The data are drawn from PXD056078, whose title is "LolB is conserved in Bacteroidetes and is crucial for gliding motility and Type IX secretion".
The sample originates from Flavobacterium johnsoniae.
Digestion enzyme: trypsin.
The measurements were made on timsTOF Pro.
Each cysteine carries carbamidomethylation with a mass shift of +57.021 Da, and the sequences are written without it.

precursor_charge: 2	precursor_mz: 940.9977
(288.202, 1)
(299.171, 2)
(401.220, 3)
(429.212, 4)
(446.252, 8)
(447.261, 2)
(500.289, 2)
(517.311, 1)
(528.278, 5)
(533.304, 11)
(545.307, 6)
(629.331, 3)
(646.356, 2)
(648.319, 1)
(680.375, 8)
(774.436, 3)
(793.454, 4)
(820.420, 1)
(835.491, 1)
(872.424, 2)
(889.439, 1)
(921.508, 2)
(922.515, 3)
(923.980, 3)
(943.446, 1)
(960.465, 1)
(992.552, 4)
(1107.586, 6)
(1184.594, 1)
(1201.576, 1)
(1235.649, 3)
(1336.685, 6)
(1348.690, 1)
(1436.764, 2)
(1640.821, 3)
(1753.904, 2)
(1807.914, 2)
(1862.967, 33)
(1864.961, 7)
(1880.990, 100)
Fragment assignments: 288.20 [y(2) +IR], 533.30 [y(5) +SGT], 680.38 [y(6) +F], 793.45 [y(7) +L], 921.51 [y(8) +Q], 992.55 [y(9) +A], 1107.59 [y(10) +D], 1235.65 [y(11) +Q], 1336.69 [y(12) +T], 820.42 [y(15)^2+ +GFV], 299.17 [b(3) +QLG], 545.31 [b(5) +FV], 646.36 [b(6) +T], 889.44 [b(8) +QD], 960.47 [b(9) +A], 1348.69 [b(12) +QLF], 429.21 [b(4)-NH3], 528.28 [b(5)-NH3], 629.33 [b(6)-NH3], 872.42 [b(8)-NH3], 943.45 [b(9)-NH3], 1184.59 [b(11)-NH3], 517.31 [a(5)], 1880.99 [precursor]
Assignment: QLGFVTQDAQLFSGTIR
Estimated probability: 99%
Monoisotopic mass: 1879.9792 Da
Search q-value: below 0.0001
Neutral mass: 1879.981 Da